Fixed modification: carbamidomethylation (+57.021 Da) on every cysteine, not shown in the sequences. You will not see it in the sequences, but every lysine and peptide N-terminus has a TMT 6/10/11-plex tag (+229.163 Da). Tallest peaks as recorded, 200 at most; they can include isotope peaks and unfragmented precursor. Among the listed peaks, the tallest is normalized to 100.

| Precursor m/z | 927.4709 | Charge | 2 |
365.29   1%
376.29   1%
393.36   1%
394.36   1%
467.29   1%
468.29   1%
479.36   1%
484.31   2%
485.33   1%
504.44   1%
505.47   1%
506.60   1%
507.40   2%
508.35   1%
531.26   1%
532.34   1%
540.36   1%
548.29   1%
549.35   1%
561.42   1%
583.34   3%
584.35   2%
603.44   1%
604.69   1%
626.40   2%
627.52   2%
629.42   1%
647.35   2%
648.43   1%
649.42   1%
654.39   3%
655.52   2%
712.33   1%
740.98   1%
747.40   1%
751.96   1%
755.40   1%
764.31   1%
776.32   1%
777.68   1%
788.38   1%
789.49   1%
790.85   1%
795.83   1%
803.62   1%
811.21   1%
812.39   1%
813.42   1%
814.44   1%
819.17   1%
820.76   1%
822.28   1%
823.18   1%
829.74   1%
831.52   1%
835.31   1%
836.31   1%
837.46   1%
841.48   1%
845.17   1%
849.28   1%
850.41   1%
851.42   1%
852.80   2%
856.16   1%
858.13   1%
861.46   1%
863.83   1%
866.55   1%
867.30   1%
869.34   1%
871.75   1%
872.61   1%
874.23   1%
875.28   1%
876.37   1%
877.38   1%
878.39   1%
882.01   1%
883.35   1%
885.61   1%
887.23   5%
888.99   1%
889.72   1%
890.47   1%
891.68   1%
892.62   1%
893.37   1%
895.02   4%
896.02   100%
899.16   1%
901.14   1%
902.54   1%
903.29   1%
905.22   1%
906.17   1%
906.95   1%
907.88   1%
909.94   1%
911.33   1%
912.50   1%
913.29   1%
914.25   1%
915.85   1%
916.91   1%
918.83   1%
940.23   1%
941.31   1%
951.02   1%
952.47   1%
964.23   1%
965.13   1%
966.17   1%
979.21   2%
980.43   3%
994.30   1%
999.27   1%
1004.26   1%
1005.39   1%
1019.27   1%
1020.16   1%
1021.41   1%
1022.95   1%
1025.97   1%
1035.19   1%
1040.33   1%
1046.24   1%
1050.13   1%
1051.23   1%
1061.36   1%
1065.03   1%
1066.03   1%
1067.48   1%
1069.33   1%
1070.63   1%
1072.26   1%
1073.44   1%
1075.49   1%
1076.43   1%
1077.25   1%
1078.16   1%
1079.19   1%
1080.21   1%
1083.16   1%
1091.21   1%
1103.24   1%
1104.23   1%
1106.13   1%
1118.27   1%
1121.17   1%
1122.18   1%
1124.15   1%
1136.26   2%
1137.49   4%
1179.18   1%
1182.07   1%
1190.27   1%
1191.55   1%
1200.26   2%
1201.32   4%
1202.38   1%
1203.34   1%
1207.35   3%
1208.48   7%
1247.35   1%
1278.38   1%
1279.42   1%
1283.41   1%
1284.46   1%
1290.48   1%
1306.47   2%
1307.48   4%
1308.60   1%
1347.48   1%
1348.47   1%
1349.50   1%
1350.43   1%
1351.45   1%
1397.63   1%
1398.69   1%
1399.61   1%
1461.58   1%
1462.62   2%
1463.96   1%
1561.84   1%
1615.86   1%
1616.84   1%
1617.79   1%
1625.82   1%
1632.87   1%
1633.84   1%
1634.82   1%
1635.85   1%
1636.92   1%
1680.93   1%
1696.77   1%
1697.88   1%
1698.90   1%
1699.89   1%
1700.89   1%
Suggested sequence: YNFPVEVEVPM[+15.9949]ER (fairly high)
Modified residues: oxidation on M11
Elemental formula: C81[13C]4H129N18[15N]O25S
Calculated monoisotopic mass: 1852.9232 Da
Precursor mass error: +2.2 ppm
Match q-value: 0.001
Residues whose order the peaks leave open: Y1-F3, P4-E8, P10-R13
Ions assigned:
626.40 a3+
654.39 b3+
1207.35 b8+
1306.47 b9+

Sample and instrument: The sample analysed here came from Homo sapiens. Sample conditions: run type: fraction series; material: hiPSC-derived pancreatic endocrine cells and adult pancreatic islets (mixed in TMT pool); extract: basic pH reversed-phase peptide fraction. Protease: trypsin. Run on Orbitrap Fusion, fragmented with CID. The fragment scans are low resolution (about ±0.5 m/z).